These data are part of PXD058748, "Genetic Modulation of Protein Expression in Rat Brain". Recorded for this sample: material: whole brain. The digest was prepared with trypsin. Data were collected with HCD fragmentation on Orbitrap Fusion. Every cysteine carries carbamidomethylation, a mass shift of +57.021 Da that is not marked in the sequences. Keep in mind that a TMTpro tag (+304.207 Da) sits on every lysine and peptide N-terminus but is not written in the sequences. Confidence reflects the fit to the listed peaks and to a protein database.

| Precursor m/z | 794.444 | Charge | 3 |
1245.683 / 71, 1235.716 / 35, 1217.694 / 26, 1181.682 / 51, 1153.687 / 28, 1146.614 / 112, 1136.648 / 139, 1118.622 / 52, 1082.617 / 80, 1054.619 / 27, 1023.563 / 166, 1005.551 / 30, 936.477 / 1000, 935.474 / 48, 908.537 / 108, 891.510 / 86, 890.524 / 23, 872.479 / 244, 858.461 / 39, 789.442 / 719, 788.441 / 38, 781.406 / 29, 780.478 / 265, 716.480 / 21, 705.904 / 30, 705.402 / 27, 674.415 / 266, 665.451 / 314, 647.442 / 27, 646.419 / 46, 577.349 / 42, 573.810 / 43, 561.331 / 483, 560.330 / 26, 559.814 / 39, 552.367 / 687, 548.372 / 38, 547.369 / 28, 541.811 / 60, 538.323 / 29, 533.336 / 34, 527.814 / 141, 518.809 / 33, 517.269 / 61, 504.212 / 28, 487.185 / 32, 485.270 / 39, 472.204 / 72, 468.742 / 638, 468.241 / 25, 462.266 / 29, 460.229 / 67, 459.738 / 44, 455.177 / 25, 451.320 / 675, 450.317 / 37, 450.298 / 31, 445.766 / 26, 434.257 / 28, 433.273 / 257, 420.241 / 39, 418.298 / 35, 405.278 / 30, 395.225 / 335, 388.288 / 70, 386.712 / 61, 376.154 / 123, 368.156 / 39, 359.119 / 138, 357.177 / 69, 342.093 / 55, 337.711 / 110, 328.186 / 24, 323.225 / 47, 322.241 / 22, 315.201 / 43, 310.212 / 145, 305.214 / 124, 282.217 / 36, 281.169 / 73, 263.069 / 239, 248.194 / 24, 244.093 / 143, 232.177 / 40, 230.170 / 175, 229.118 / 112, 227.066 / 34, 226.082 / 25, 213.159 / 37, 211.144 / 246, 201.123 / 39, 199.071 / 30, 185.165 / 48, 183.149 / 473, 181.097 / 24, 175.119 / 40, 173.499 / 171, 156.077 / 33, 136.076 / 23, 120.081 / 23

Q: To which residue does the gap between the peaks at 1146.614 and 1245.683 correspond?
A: The residue mass of valine (V) is 99.068, which matches the gap of 99.069.

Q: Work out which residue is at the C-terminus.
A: Lysine, K.

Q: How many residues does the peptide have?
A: Length: 15 residues.

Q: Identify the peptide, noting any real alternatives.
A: QQLDM(+15.99)PLVLDQDLTK
Probability: 99%
Lower-ranked matches: none close

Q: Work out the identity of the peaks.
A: 183.149 is int PL-CO, 185.165 is int LV-CO, 201.123 is int LD-CO, 211.144 is int PL, 213.159 is int LV, 229.118 is int LD, 244.093 is int DQ, 263.069 is int DM(+15.99), 305.214 is whole tag, 310.212 is int PLV, 328.186 is int VLD, 357.177 is int QLD, 359.119 is int DQD, 376.154 is int LDM(+15.99), 405.278 is a1, 433.273 is b1, 445.766 is y5-H2O++, 451.320 is y1, 472.204 is int LDQD, 504.212 is int QLDM(+15.99), 533.336 is a2, 538.323 is int PLVLD, 552.367 is y2, 561.331 is b2, 646.419 is a3, 647.442 is y3-H2O, 665.451 is y3, 674.415 is b3, 780.478 is y4, 788.441 is p-H2O+++, 789.442 is b4, 872.479 is b5-CH4SO, 890.524 is y5-H2O, 891.510 is y5-NH3, 908.537 is y5, 936.477 is b5, 1005.551 is y6-H2O, 1023.563 is y6, 1082.617 is b7-CH4SO, 1118.622 is a7, 1136.648 is y7, 1146.614 is b7, 1181.682 is b8-CH4SO, 1217.694 is y8-H2O, 1235.716 is y8, 1245.683 is b8

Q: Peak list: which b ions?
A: b1, b2, b3, b4, b5, b7 and b8.